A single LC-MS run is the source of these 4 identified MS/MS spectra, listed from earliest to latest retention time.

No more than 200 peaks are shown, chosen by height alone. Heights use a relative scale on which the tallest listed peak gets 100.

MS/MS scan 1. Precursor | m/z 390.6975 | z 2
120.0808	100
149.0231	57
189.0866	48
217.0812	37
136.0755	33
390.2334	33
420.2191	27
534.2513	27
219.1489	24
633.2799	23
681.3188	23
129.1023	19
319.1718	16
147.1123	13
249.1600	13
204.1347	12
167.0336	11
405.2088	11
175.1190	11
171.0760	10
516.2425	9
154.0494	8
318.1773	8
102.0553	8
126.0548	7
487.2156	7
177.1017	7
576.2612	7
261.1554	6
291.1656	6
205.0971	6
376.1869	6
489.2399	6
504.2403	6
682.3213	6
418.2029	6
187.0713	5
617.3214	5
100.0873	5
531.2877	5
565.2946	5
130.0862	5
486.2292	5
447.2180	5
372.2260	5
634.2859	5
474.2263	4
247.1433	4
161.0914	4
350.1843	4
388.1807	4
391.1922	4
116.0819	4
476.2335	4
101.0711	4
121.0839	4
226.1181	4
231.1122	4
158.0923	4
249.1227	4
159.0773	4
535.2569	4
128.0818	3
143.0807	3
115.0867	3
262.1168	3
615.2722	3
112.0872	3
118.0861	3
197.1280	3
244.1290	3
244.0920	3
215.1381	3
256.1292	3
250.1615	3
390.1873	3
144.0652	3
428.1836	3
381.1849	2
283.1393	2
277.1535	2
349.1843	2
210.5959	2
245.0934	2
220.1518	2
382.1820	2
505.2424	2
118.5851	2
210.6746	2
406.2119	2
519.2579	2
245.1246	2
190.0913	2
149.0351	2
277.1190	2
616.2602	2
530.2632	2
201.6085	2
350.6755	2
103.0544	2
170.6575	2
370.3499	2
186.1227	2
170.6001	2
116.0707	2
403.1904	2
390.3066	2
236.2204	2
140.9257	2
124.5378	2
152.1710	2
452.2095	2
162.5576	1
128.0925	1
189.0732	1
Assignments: 102.0553 = imm(E), 120.0808 = imm(F), 121.0839 = imm(F) M+1, 129.1023 = y(1)-H2O, 130.0862 = y(1)-NH3, 147.1123 = y(1), 186.1227 = y(2)-H2O, 204.1347 = y(2), 219.1489 = a(2), 220.1518 = a(2) M+1, 247.1433 = b(2), 318.1773 = y(3), 376.1869 = b(3), 382.1820 = precursor-NH3²⁺, 388.1807 = y(4)-NH3, 405.2088 = y(4), 406.2119 = y(4) M+1, 516.2425 = y(5)-H2O, 534.2513 = y(5), 535.2569 = y(5) M+1, 681.3188 = y(6), 682.3213 = y(6) M+1
Matches: {"VFESNGK": 0.99}
Theoretical neutral mass: 779.3814 Da | Intensity explained: 33% | Cleavages seen: 6 of 6

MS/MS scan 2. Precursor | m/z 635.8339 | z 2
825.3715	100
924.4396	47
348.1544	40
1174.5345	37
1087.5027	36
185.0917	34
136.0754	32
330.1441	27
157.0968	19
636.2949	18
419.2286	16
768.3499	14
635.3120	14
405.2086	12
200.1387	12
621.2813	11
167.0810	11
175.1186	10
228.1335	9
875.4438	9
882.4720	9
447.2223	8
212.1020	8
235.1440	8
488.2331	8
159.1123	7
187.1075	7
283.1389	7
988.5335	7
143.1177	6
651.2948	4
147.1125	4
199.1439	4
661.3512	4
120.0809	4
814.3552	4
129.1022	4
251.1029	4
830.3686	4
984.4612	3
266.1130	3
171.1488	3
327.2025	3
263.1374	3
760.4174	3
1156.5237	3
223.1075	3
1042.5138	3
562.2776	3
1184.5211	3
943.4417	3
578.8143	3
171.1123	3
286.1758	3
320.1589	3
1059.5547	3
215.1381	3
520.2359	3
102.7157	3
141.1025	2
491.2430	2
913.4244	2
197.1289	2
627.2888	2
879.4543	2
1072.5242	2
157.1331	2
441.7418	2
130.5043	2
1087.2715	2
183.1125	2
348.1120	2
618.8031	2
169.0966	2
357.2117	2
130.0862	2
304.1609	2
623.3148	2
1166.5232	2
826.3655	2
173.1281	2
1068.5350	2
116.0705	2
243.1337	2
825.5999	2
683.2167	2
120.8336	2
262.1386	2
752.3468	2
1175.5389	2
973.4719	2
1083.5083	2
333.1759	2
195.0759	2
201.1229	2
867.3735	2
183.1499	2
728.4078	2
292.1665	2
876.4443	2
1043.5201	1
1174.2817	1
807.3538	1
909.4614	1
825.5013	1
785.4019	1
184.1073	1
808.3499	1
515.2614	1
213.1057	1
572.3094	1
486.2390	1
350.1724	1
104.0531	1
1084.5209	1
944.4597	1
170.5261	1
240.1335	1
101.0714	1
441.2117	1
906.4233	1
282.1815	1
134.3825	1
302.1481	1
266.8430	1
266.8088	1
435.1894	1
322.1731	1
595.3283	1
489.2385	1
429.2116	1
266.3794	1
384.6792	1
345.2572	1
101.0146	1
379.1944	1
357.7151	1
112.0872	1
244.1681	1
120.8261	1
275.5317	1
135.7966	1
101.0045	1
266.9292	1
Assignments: 129.1022 = y(1)-H2O, 130.0862 = y(1)-NH3, 147.1125 = y(1), 184.1073 = a(2), 195.0759 = b(2)-NH3, 212.1020 = b(2), 213.1057 = b(2) M+1, 266.1130 = b(3)-NH3, 283.1389 = b(3), 322.1731 = y(7)-H2O²⁺, 333.1759 = y(3), 379.1944 = b(4)-NH3, 491.2430 = y(5), 562.2776 = y(6), 578.8143 = y(12)²⁺, 661.3512 = y(7), 760.4174 = y(8), 875.4438 = y(9), 876.4443 = y(9) M+1, 988.5335 = y(10), 1059.5547 = y(11)
Matches: {"NPALDVVASAGEK": 0.90}
Theoretical neutral mass: 1269.6565 Da | Intensity explained: 9% | Cleavages seen: 10 of 12 | From protein: NAD-dependent epimerase/dehydratase domain-containing protein (AXG93_3822s1230, A0A176WJZ0)

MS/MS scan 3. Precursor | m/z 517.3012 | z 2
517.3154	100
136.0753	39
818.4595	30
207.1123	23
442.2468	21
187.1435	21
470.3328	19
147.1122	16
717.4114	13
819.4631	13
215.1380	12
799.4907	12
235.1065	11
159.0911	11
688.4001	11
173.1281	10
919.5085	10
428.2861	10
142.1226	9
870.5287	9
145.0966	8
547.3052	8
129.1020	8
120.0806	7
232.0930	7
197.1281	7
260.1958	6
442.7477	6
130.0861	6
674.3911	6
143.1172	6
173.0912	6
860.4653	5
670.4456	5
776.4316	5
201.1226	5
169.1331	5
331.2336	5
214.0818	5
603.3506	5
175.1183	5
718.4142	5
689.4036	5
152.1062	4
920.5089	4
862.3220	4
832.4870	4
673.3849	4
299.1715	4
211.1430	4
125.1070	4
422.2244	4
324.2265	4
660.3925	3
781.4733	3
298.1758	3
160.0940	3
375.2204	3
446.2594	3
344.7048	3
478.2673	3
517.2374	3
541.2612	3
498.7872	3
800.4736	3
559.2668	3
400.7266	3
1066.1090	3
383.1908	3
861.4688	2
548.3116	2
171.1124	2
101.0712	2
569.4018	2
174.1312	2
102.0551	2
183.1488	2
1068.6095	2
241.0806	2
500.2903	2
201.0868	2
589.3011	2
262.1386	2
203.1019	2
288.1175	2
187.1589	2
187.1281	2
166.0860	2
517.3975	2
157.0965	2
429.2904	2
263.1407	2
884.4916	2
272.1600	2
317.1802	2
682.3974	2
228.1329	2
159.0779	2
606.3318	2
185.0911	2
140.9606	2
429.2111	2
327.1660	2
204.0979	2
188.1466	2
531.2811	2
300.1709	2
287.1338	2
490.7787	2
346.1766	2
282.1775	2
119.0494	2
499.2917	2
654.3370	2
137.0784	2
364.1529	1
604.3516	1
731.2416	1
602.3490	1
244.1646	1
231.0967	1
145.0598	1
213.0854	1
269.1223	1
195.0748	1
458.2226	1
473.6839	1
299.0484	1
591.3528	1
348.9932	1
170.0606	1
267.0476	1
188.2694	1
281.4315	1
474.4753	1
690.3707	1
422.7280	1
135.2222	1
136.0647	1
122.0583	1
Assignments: 102.0551 = imm(E), 129.1020 = y(1)-H2O, 130.0861 = y(1)-NH3, 136.0753 = imm(Y), 137.0784 = imm(Y) M+1, 147.1122 = y(1), 207.1123 = a(2), 235.1065 = b(2), 260.1958 = y(2), 298.1758 = internal TVP, 324.2265 = internal PII, 364.1529 = b(3), 470.3328 = y(4), 569.4018 = y(5), 670.4456 = y(6), 781.4733 = y(7)-H2O, 799.4907 = y(7), 870.5287 = y(8)
Matches: {"YAETVPIIK": 0.99}
Theoretical neutral mass: 1032.5855 Da | Intensity explained: 23% | Cleavages seen: 7 of 8
Likely co-fragmented peptide: LTTGLTDALK (2+), giving 215.1380 = b(2), 331.2336 = y(3), 446.2594 = y(4), 547.3052 = y(5), 660.3925 = y(6), 717.4114 = y(7), 818.4595 = y(8), 919.5085 = y(9)

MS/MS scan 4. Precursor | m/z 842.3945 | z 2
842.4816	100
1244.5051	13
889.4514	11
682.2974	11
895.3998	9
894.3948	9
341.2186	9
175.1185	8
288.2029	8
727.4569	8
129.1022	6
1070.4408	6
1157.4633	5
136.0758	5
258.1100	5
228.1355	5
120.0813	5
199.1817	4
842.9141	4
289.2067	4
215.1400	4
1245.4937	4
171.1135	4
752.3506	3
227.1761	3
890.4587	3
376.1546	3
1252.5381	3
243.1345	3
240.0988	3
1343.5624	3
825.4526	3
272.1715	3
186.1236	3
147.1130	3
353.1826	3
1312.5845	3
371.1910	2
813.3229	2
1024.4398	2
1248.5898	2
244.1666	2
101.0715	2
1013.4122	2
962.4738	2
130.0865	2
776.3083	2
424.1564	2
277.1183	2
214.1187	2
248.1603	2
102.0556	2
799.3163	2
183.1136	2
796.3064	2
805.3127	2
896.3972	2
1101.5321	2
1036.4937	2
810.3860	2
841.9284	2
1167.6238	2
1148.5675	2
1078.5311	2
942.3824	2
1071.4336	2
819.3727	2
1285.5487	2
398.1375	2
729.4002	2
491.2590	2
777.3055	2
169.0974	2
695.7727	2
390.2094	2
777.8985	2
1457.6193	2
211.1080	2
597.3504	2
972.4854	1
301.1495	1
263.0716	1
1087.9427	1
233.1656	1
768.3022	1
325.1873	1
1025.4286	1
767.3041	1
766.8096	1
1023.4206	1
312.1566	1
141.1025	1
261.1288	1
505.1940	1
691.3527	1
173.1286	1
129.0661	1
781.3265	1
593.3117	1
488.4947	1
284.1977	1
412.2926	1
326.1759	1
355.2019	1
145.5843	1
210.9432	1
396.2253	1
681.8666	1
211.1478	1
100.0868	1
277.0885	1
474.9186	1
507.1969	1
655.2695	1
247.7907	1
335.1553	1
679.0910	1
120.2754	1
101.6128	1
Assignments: 102.0556 = imm(E), 136.0758 = imm(Y), 175.1185 = y(1), 199.1817 = a(2), 227.1761 = b(2), 240.0988 = internal GAE-H2O, 258.1100 = internal GAE, 301.1495 = internal NVS, 335.1553 = y(2), 341.2186 = b(3), 682.2974 = y(5), 796.3064 = y(6)-NH3, 942.3824 = y(7), 1013.4122 = y(8), 1070.4408 = y(9), 1157.4633 = y(10), 1244.5051 = y(11), 1343.5624 = y(12), 1457.6193 = y(13)
Matches: {"ILNVSSGAEMPSYC[Carbamidomethyl]R": 0.99}
Theoretical neutral mass: 1682.7756 Da | Intensity explained: 21% | Cleavages seen: 10 of 14

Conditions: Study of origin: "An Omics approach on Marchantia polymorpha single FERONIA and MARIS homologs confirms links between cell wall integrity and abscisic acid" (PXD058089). The biological material was derived from Marchantia polymorpha. Recorded for this sample: run type: fraction series; material: thallus with rhizoids; pooled conditions: Tak-1, Tak-2, Mpfer-1, Mpmri-1; extract: strong cation exchange fractionation; fraction: SCX fraction 5. Cleavage enzyme: trypsin. Recorded with HCD fragmentation (instrument: Q Exactive Plus).